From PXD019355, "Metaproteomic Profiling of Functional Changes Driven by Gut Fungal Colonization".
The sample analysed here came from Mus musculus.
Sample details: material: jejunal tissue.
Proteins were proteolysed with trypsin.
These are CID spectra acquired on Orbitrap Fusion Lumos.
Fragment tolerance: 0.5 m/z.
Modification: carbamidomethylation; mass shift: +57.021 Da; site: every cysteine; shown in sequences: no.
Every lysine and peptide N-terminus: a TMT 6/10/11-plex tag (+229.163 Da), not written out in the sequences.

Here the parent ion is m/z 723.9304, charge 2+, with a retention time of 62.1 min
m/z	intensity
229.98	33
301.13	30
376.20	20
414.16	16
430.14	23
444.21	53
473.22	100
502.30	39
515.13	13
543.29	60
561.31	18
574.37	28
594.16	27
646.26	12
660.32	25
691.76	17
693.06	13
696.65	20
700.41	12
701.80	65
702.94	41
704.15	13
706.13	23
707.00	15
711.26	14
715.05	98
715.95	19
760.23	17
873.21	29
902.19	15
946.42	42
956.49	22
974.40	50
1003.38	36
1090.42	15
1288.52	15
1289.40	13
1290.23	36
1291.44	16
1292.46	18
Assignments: a1 at 301.13, y1 at 376.20, b2 at 444.21, y2 at 473.22, y7^2+ at 502.30, y3 at 574.37, b4 at 646.26, prec-18^2+ at 715.05, b5 at 760.23, b7-18 at 956.49, b7 at 974.40, y7 at 1003.38
Putative IDs:
- VDTTNLTPK (confidence 99%)
Modified residues: only the fixed ones
Calculated mass: 1445.8495 Da
Matched intensity: 43%
Protein: Calcium-activated chloride channel regulator 4A (Clca4a, Q6Q473)
Organism: Mus musculus
Observed mass: 1445.846 Da